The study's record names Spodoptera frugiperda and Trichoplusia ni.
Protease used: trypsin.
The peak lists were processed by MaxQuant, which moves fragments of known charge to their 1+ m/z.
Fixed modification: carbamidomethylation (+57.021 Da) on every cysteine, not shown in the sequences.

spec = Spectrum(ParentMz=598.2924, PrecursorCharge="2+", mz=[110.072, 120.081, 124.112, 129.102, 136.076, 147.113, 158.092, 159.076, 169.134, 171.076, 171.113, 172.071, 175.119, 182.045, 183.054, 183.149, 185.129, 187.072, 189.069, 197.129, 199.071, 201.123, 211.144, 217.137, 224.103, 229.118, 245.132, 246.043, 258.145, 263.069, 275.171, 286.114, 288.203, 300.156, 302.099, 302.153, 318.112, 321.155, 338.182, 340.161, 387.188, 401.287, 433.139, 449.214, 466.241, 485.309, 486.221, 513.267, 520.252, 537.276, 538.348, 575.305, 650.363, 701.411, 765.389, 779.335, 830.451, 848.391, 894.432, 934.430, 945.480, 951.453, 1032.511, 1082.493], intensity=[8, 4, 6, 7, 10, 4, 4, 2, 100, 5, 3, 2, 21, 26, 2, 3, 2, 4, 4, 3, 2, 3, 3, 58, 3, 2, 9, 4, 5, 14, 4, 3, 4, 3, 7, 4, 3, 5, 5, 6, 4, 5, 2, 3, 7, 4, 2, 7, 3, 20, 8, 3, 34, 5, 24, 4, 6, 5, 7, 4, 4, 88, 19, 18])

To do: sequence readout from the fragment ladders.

The precursor sits at m/z 598.2924 with charge 2+, so the neutral mass is 1194.570 Da.

y series, read from the C-terminus, starting from water plus a proton (19.018):
y1 175.119: +156.101 = R
y2 338.182: +163.063 = Y
y3 466.241: +128.059 = Q
y4 537.276: +71.035 = A
y5 650.363: +113.087 = L/I
y6 765.389: +115.026 = D
y7 894.432: +129.043 = E
y8 951.453: +57.021 = G
y9 1082.493: +131.040 = M
Gap from the last y ion to MH+: 113.08 = L/I

From a start of one proton (1.007), the b ions read from the N-terminal end:
b2 245.132: +244.125 = a mass that would fit F + P, or L/I + M
b3 302.153: +57.021 = G

matched_peptide = LMGEDLAQYR; calculated_mass = 1194.570 Da. The mass differences alone cannot distinguish L from I.

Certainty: 0.99
Assigned peaks:
175.119  y1
338.182  y2
466.241  y3
537.276  y4
650.363  y5
765.389  y6
894.432  y7
951.453  y8
1082.493  y9
245.132  b2
302.153  b3
158.092  y1-NH3
321.155  y2-NH3
449.214  y3-NH3
520.252  y4-NH3
934.430  y8-NH3
217.137  a2
159.076  int GE-CO
185.129  int LA
187.072  int GE
189.069  int MG
201.123  int DL-CO
229.118  int DL
300.156  int DLA
302.099  int GED
318.112  int MGE
433.139  int MGED
136.076  imm(Y)